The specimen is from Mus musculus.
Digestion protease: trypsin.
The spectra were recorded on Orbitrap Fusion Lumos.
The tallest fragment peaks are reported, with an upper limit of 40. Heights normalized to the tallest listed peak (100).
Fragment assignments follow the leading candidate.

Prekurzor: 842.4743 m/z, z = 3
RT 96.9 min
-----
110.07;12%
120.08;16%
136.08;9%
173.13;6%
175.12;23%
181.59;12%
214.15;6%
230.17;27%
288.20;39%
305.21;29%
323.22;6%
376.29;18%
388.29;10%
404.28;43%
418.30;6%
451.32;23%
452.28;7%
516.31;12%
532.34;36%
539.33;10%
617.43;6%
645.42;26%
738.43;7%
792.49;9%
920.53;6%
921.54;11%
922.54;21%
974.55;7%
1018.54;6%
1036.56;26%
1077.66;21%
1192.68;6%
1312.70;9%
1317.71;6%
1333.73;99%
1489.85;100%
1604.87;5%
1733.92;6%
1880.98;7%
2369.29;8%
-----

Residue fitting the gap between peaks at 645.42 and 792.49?
The step is 147.07; phenylalanine (F) has residue mass 147.07 and matches it.

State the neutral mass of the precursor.
2524.401 Da, calculated as (m/z − 1.00728) × 3.

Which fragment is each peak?
175.12 -> y1 +R | 288.20 -> y2 +I | 516.31 -> y4 +VE | 1077.66 -> y6 +K(+304.21)E | 539.33 -> y6^2 | 1192.68 -> y7 +D | 1489.85 -> y10 +PTV | 1604.87 -> y11 +D | 1733.92 -> y12 +E | 1880.98 -> y13 +F | 404.28 -> b1 +(+304.21)-V | 532.34 -> b2 +Q | 645.42 -> b3 +L | 792.49 -> b4 +F | 921.54 -> b5 +E | 1036.56 -> b6 +D | 1333.73 -> b9 +PTV | 376.29 -> a1 | 617.43 -> a3 | 974.55 -> internal-PTVDK(+304.21)E | 120.08 -> imm F | 305.21 -> cleaved tag

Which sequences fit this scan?
(+304.21)-VQLFEDPTVDK(+304.21)EVEIR
Conf.: 0.99

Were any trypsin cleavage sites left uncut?
1 in total, after K11.

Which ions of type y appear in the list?
y1, y2, y4, y6, y7, y10, y11, y12 and y13.

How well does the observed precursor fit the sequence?
Error -0.9 ppm vs. calculated m/z 842.4751.